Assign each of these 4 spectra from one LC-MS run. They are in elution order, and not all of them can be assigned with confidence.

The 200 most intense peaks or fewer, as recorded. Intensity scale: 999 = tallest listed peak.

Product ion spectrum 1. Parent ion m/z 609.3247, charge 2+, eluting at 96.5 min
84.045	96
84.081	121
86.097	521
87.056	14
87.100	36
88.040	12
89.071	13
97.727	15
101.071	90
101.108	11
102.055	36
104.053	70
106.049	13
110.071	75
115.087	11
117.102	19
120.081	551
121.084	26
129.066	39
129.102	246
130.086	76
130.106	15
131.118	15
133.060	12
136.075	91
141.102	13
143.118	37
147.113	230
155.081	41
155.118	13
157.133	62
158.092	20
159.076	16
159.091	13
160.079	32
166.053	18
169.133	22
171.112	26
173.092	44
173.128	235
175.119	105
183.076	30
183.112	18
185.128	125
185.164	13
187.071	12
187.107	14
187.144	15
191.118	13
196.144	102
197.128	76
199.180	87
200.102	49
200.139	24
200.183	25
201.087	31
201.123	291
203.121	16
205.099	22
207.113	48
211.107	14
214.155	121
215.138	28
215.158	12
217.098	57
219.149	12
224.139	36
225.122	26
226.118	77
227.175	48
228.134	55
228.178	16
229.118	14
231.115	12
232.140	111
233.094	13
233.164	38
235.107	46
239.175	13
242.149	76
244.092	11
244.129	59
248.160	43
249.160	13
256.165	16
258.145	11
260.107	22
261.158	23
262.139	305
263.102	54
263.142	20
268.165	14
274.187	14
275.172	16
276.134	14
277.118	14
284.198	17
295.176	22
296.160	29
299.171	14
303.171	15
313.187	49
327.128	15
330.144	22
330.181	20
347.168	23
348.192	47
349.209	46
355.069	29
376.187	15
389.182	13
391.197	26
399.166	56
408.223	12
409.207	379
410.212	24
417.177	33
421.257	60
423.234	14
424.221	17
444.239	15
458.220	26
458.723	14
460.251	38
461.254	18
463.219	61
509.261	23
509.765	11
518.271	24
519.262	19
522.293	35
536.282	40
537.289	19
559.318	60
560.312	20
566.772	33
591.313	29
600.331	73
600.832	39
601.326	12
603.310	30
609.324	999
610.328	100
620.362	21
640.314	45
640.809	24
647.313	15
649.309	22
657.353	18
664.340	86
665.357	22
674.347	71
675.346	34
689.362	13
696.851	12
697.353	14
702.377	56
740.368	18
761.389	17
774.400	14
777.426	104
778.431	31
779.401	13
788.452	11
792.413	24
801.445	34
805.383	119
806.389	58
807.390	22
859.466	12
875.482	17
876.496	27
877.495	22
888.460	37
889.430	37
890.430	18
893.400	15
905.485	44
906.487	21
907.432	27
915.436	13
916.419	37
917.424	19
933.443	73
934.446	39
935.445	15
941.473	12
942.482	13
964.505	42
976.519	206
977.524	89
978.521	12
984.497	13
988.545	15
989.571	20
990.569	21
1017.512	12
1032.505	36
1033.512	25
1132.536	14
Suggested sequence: LAVQMDVLDGR isolated at M+1
Conf.: 0.99
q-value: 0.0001 | Protein match: Tetratricopeptide repeat protein 5 (Ttc5, Q99LG4) | Residues: 170-180
What each peak is: 175.12 (y1), 232.14 (y2), 347.17 (y3), 460.25 (y4), 559.32 (y5), 674.35 (y6), 805.38 (y7), 933.44 (y8), 1032.51 (y9), 185.13 (b2), 284.20 (b3), 158.09 (y1-17), 330.14 (y3-17), 915.44 (y8-18), 916.42 (y8-17), 458.22 (y8-18^2+), 640.31 (b6-18), 740.37 (b7-17), 157.13 (a2), 299.17 (internal AVQ), 84.05 (Q-17 immonium), 86.10 (L/I immonium), 88.04 (D immonium), 101.07 (Q immonium), 104.05 (M immonium), 87.10 (L/I immonium isotope), 458.72 (y8-18^2+ isotope), 461.25 (y4 isotope), 675.35 (y6 isotope), 806.39 (y7 isotope), 807.39 (y7 2nd isotope), 917.42 (y8-17 isotope), 934.45 (y8 isotope), 935.45 (y8 2nd isotope), 1033.51 (y9 isotope)

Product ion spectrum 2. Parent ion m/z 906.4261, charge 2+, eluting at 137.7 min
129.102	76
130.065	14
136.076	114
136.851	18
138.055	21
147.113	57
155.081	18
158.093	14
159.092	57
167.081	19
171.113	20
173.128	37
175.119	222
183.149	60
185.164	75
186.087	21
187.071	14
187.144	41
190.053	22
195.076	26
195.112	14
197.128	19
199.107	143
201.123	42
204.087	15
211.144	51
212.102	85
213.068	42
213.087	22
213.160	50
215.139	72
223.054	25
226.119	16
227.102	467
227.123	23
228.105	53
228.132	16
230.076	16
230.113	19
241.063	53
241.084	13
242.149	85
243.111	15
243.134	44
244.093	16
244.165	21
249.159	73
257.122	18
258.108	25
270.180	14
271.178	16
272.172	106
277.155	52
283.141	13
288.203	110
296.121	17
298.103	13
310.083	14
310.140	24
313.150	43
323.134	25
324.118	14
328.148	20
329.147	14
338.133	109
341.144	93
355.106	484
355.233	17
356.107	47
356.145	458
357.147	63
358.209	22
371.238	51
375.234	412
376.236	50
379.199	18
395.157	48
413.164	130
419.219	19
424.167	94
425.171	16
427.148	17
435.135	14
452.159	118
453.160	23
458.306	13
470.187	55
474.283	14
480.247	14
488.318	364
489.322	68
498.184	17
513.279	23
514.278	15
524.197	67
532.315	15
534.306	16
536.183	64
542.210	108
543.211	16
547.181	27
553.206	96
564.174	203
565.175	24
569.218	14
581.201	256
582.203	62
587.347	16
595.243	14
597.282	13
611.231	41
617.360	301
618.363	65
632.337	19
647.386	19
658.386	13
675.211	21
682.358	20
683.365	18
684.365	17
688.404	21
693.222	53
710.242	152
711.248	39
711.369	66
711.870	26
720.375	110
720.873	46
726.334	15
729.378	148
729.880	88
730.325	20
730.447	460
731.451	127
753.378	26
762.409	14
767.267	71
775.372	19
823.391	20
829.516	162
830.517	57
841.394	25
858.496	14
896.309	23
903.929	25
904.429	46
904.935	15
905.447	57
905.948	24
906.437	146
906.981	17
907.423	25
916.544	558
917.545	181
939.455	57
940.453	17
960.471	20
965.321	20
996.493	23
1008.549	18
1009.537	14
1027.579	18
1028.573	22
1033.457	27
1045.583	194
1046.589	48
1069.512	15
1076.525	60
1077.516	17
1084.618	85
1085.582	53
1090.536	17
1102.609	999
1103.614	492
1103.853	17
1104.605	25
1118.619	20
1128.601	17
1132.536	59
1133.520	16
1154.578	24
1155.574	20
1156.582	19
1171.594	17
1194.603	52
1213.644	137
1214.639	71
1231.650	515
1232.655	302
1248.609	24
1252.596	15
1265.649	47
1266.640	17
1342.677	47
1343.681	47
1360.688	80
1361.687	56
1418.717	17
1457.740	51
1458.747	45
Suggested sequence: C(+39.99)PNPEEGESVLELSLR
Conf.: 0.75
What each peak is: 175.12 (y1), 288.20 (y2), 375.23 (y3), 488.32 (y4), 617.36 (y5), 730.45 (y6), 829.52 (y7), 916.54 (y8), 1045.58 (y9), 1102.61 (y10), 1231.65 (y11), 1360.69 (y12), 1457.74 (y13), 729.38 (y13^2+), 241.06 (b2), 355.11 (b3), 452.16 (b4), 581.20 (b5), 710.24 (b6), 767.27 (b7), 896.31 (b8), 158.09 (y1-17), 271.18 (y2-17), 358.21 (y3-17), 1027.58 (y9-18), 1085.58 (y10-17), 1213.64 (y11-18), 1342.68 (y12-18), 720.38 (y13-18^2+), 223.05 (b2-18), 435.14 (b4-17), 564.17 (b5-17), 693.22 (b6-17), 965.32 (b9-18), 213.07 (a2), 424.17 (a4), 553.21 (a5), 173.13 (internal LS-28), 185.16 (internal VL-28), 187.07 (internal EG), 199.11 (internal PE-28), 201.12 (internal LS), 212.10 (internal PN), 213.16 (internal VL), 215.14 (internal LE-28), 227.10 (internal PE), 243.13 (internal LE), 323.13 (internal NPE-18), 338.13 (internal PEE-18), 341.14 (internal NPE), 356.15 (internal PEE), 413.16 (internal PEEG), 470.19 (internal NPEE), 542.21 (internal PEEGE), 228.11 (internal PE isotope), 356.11 (b3 isotope), 357.15 (internal PEE isotope), 376.24 (y3 isotope), 425.17 (a4 isotope), 453.16 (b4 isotope), 489.32 (y4 isotope), 543.21 (internal PEEGE isotope), 565.18 (b5-17 isotope), 582.20 (b5 isotope), 618.36 (y5 isotope), 711.25 (b6 isotope), 720.87 (y13-18^2+ isotope), 729.88 (y13^2+ isotope), 731.45 (y6 isotope), 830.52 (y7 isotope), 917.55 (y8 isotope), 1028.57 (y9-18 isotope), 1046.59 (y9 isotope), 1103.61 (y10 isotope), 1214.64 (y11-18 isotope), 1232.66 (y11 isotope), 1343.68 (y12-18 isotope), 1361.69 (y12 isotope), 1458.75 (y13 isotope)

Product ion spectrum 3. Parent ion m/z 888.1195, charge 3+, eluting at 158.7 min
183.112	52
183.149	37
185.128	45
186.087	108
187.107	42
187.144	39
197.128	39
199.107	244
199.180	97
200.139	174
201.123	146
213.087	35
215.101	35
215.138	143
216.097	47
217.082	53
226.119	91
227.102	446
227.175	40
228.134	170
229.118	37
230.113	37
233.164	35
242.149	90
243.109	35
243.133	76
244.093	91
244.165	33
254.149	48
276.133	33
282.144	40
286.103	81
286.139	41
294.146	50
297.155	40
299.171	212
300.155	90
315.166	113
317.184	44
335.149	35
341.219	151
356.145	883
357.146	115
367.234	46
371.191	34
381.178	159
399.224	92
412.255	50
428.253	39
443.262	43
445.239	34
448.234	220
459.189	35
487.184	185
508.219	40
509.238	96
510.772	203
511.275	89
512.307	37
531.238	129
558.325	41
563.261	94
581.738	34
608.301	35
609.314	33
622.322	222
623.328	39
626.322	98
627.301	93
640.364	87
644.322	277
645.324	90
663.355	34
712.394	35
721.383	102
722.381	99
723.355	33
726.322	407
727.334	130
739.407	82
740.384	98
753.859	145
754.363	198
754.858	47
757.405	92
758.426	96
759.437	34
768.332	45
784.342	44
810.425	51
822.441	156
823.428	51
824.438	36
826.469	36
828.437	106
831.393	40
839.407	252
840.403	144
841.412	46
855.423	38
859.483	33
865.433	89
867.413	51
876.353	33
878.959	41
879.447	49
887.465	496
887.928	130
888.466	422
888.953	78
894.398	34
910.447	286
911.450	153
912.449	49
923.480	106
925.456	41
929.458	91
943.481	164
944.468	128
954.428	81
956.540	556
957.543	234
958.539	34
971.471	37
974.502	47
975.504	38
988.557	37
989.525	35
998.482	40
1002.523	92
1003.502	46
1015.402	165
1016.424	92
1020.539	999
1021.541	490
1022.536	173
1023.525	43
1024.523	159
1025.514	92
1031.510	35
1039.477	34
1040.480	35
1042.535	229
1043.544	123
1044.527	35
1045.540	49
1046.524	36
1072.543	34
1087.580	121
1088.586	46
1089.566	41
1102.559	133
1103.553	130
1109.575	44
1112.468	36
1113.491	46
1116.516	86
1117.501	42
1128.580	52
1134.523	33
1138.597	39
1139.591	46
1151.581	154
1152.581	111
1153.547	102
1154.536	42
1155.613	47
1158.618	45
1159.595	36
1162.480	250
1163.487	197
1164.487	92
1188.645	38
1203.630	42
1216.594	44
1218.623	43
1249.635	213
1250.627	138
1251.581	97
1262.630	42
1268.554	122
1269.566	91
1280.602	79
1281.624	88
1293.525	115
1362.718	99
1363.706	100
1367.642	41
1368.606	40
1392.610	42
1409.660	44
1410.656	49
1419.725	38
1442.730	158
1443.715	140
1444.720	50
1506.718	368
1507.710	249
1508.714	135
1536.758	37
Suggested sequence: TDSINILADVLPEEMPTTVLQSM(+15.99)K isolated at M+1
Conf.: 0.99
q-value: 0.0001 | Protein match: Striatin-interacting protein 1 (Strip1, Q8C079) | Residues: 539-562
What each peak is: 294.15 (y2), 381.18 (y3), 509.24 (y4), 622.32 (y5), 721.38 (y6), 822.44 (y7), 923.48 (y8), 1020.54 (y9), 510.77 (y9^2+), 1151.58 (y10), 1280.60 (y11), 1409.66 (y12), 1506.72 (y13), 753.86 (y13^2+), 217.08 (b2), 531.24 (b5), 644.32 (b6), 757.41 (b7), 828.44 (b8), 943.48 (b9), 1042.54 (b10), 1155.61 (b11), 445.24 (y4-64), 558.33 (y5-64), 859.48 (y8-64), 956.54 (y9-64), 1002.52 (y9-18), 1003.50 (y9-17), 1087.58 (y10-64), 1262.63 (y11-18), 1392.61 (y12-17), 944.47 (y17-17^2+), 286.10 (b3-18), 626.32 (b6-18), 627.30 (b6-17), 739.41 (b7-18), 740.38 (b7-17), 810.43 (b8-18), 925.46 (b9-18), 1024.52 (b10-18), 1138.60 (b11-17), 1363.71 (b13-18), 286.14 (internal ADV), 297.16 (internal SIN-18), 300.16 (internal LAD), 315.17 (internal SIN), 341.22 (internal INI), 356.15 (internal PEE), 399.22 (internal LADV), 412.26 (internal NILA), 459.19 (internal EMPT), 487.18 (internal PEEM), 512.31 (internal PTTVL), 640.36 (internal PTTVLQ), 357.15 (internal PEE isotope), 511.28 (y9^2+ isotope), 623.33 (y5 isotope), 645.32 (b6 isotope), 722.38 (y6 isotope), 754.36 (y13^2+ isotope), 754.86 (y13^2+ 2nd isotope), 957.54 (y9-64 isotope), 958.54 (y9-64 2nd isotope), 1021.54 (y9 isotope), 1022.54 (y9 2nd isotope), 1043.54 (b10 isotope), 1088.59 (y10-64 isotope), 1139.59 (b11-17 isotope), 1152.58 (y10 isotope), 1410.66 (y12 isotope), 1507.71 (y13 isotope), 1508.71 (y13 2nd isotope)

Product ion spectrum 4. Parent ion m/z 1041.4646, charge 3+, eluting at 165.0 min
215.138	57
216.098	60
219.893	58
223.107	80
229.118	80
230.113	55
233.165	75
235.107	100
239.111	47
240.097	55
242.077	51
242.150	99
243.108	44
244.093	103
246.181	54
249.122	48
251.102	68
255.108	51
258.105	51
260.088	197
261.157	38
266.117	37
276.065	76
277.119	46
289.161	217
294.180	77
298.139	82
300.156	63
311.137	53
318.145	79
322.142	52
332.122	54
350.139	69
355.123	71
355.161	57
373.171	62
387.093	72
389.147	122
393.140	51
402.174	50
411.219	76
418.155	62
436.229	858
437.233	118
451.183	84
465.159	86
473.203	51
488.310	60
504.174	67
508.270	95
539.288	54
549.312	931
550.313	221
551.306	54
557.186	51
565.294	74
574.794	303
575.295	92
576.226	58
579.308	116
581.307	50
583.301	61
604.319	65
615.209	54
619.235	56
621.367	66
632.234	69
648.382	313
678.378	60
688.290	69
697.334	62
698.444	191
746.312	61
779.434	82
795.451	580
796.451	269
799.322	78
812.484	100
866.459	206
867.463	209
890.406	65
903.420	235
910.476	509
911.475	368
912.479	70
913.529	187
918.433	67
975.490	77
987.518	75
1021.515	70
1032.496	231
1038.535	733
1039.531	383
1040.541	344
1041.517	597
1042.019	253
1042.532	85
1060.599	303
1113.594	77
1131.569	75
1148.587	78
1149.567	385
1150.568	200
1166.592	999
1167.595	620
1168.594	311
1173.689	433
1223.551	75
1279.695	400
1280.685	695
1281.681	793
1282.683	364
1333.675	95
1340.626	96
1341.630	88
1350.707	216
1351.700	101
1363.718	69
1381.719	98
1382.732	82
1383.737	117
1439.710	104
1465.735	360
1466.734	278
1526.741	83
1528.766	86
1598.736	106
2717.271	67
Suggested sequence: DSSQSEN(+0.98)DYLQDC(+57.02)LDAIQQDFVIFNR isolated at M+1
Conf.: 0.50
Other candidates: DSSQSENDYLQDC(+57.02)LDAIQQDFVIFNR isolated at M+2 (prob. 0.25); DSSQSENDYLQ(+0.98)DC(+57.02)LDAIQQDFVIFNR isolated at M+1 (prob. 0.15)
Protein match: Serine/threonine-protein kinase 32C (Stk32c, Q8QZV4) | Residues: 414-439
What each peak is for the first candidate: 289.16 (y2), 436.23 (y3), 549.31 (y4), 648.38 (y5), 795.45 (y6), 910.48 (y7), 1038.54 (y8), 1166.59 (y9), 1350.71 (y11), 1465.74 (y12), 418.16 (b4), 1021.52 (y8-17), 1148.59 (y9-18), 1149.57 (y9-17), 574.79 (y9-18^2+), 1333.68 (y11-17), 918.43 (y15-18^2+), 216.10 (internal SQ), 229.12 (internal LD), 233.17 (internal IF-28), 242.15 (internal LQ), 244.09 (internal QD), 261.16 (internal IF), 276.07 (internal DC(+57.02)), 300.16 (internal LDA), 389.15 (internal DC(+57.02)L), 504.17 (internal DC(+57.02)LD), 437.23 (y3 isotope), 550.31 (y4 isotope), 575.30 (y9-18^2+ isotope), 796.45 (y6 isotope), 911.48 (y7 isotope), 912.48 (y7 2nd isotope), 1039.53 (y8 isotope), 1040.54 (y8 2nd isotope), 1150.57 (y9-17 isotope), 1167.60 (y9 isotope), 1168.59 (y9 2nd isotope), 1351.70 (y11 isotope), 1466.73 (y12 isotope)

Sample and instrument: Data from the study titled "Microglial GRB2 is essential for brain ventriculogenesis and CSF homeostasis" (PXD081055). Sample organism: Mus musculus. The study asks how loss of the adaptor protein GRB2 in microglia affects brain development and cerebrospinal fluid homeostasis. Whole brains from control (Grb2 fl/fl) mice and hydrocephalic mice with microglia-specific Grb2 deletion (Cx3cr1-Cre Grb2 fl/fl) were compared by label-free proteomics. Experimental condition: material: whole brain; genotype: wild type (Grb2 fl/fl control). Peptides were produced with trypsin as the protease. Mass spectrometer: Q Exactive Plus. Fragmentation method: HCD.